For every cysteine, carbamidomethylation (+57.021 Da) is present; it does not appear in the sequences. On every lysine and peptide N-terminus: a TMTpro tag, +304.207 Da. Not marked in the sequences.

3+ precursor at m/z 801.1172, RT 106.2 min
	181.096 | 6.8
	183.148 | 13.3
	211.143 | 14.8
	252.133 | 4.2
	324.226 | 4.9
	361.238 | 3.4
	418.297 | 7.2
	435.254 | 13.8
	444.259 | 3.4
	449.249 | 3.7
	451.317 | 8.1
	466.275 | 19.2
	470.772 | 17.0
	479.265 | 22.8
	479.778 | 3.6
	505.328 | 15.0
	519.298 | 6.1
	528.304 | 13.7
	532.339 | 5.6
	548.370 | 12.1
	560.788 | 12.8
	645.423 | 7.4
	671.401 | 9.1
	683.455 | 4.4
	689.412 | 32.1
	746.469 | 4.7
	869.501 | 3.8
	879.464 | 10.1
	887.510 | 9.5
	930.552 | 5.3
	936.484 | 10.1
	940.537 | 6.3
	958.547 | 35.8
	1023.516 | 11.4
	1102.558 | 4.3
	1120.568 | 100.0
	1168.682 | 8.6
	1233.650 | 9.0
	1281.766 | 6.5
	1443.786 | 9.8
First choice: LSPSPTAPILPSGPSTQPPPR
Match confidence: 0.99
Runners-up: none
Mods: only the fixed ones | Error: -1.7 ppm | Explained intensity: 73% | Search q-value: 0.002 | Order not shown by the fragments: P3-S4, P5-T6, P8-I9, P14-Q17, P18-R21
Peaks accounted for:
- int. PI-CO, 183.148
- int. PI, 211.143
- int. PIL, 324.226
- b1, 418.297
- y4-NH3, 449.249
- y4, 466.275
- b2, 505.328
- y11^2, 560.788
- b4-H2O, 671.401
- b4, 689.412
- b6-H2O, 869.501
- y8, 879.464
- b6, 887.510
- a7, 930.552
- y9, 936.484
- b7-H2O, 940.537
- b7, 958.547
- y10, 1023.516
- y11-H2O, 1102.558
- y11, 1120.568
- b9, 1168.682
- y12, 1233.650
- b10, 1281.766
- y14, 1443.786

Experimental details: Conditions of this sample: fraction: 1. Proteins were digested with trypsin. Note that fragmentation was by HCD.